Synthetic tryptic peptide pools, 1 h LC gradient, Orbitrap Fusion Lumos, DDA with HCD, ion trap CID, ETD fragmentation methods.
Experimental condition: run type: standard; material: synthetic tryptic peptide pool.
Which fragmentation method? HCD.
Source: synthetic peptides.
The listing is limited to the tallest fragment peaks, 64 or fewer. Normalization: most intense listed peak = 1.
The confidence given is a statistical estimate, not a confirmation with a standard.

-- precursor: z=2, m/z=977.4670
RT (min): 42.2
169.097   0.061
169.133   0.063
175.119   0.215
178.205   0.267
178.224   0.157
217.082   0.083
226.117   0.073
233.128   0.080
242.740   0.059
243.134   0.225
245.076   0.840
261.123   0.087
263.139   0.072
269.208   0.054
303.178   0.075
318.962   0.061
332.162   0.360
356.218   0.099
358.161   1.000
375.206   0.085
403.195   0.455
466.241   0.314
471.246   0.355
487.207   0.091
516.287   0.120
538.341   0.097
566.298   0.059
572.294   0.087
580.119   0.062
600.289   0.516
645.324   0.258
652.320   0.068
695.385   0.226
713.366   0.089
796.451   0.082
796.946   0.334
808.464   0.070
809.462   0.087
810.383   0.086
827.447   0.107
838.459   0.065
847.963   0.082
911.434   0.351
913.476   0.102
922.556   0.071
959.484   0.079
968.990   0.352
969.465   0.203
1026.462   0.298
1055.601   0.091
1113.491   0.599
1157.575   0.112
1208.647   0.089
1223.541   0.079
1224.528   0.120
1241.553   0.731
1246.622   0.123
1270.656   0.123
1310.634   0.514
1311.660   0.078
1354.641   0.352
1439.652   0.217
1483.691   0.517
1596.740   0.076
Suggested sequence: DELIEIQSDTGTWYQR
Estimated probability: 99%
Other contenders: none in contention
Molecular formula: C85H128N22O31
Theoretical neutral mass: 1952.9116 Da
Precursor error: +4.0 ppm
Intensity explained: 55%
Neutral mass: 1952.919 Da
Specificity: one end was not made by the enzyme
Order taken from the database: D1-E2, G11-T12
Explained peaks:
169.097   0.061 (?)
169.133   0.063 (?)
175.119   0.215 (y1)
178.205   0.267 (?)
178.224   0.157 (?)
217.082   0.083 (a2)
226.117   0.073 (?)
233.128   0.080 (?)
242.740   0.059 (?)
243.134   0.225 (internal EL)
245.076   0.840 (b2)
261.123   0.087 (?)
263.139   0.072 (?)
269.208   0.054 (?)
303.178   0.075 (y2)
318.962   0.061 (?)
332.162   0.360 (?)
356.218   0.099 (internal ELI)
358.161   1.000 (b3)
375.206   0.085 (?)
403.195   0.455 (?)
466.241   0.314 (y3)
471.246   0.355 (b4)
487.207   0.091 (?)
516.287   0.120 (?)
538.341   0.097 (?)
566.298   0.059 (?)
572.294   0.087 (a5)
580.119   0.062 (?)
600.289   0.516 (b5)
645.324   0.258 (?)
652.320   0.068 (y4)
695.385   0.226 (?)
713.366   0.089 (b6)
796.451   0.082 (?)
796.946   0.334 (?)
808.464   0.070 (?)
809.462   0.087 (?)
810.383   0.086 (y6)
827.447   0.107 (?)
838.459   0.065 (?)
847.963   0.082 (?)
911.434   0.351 (y7)
913.476   0.102 (?)
922.556   0.071 (?)
959.484   0.079 (?)
968.990   0.352 (?)
969.465   0.203 (?)
1026.462   0.298 (y8)
1055.601   0.091 (?)
1113.491   0.599 (y9)
1157.575   0.112 (?)
1208.647   0.089 (?)
1223.541   0.079 (y10-18)
1224.528   0.120 (y10-17)
1241.553   0.731 (y10)
1246.622   0.123 (?)
1270.656   0.123 (?)
1310.634   0.514 (?)
1311.660   0.078 (?)
1354.641   0.352 (y11)
1439.652   0.217 (?)
1483.691   0.517 (y12)
1596.740   0.076 (y13)